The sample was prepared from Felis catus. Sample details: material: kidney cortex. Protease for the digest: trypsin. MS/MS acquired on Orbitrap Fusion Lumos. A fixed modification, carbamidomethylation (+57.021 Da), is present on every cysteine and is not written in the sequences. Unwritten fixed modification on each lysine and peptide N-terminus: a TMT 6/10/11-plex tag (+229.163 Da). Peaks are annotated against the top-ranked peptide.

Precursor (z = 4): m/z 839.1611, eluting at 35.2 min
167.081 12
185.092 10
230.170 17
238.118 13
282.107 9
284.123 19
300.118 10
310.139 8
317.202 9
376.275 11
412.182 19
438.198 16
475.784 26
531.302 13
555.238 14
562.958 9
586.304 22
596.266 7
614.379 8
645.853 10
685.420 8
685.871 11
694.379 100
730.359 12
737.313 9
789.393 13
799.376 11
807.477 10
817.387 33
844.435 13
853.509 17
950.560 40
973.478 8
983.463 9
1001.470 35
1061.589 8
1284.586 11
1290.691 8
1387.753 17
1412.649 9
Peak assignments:
m/z 376.275: y1
m/z 614.379: y3
m/z 685.420: y4
m/z 853.509: y6
m/z 950.560: y7
m/z 475.784: y7++
m/z 1290.691: y10
m/z 645.853: y10++
m/z 1387.753: y11
m/z 694.379: y11++
m/z 562.958: y14+++
m/z 317.202: b1
m/z 586.304: b4
m/z 730.359: b6
m/z 817.387: b7
m/z 1001.470: b9
m/z 1284.586: b12
m/z 1412.649: b13
m/z 1061.589: y8-NH3
m/z 531.302: y8-NH3++
m/z 685.871: y11-NH3++
m/z 799.376: b7-H2O
m/z 983.463: b9-H2O
m/z 789.393: a7
m/z 973.478: a9
m/z 167.081: int. SP-H2O
m/z 185.092: int. SP
m/z 282.107: int. PSD-H2O
m/z 284.123: int. PAD
m/z 300.118: int. PSD
m/z 310.139: int. DPP
m/z 412.182: int. PADQ
m/z 438.198: int. PPDQ
m/z 555.238: int. PSAPSD
m/z 596.266: int. PSPADQ
m/z 230.170: intact tag
Candidate: SPGDGSSPSPADQPSAPSDPPDQPPAAHTK [99%]
PTMs: only the fixed ones | Molecular formula: C137[13C]8H223N37[15N]2O52 | Calculated monoisotopic mass: 3352.6213 Da | Intensity explained: 93% | Organism: Felis catus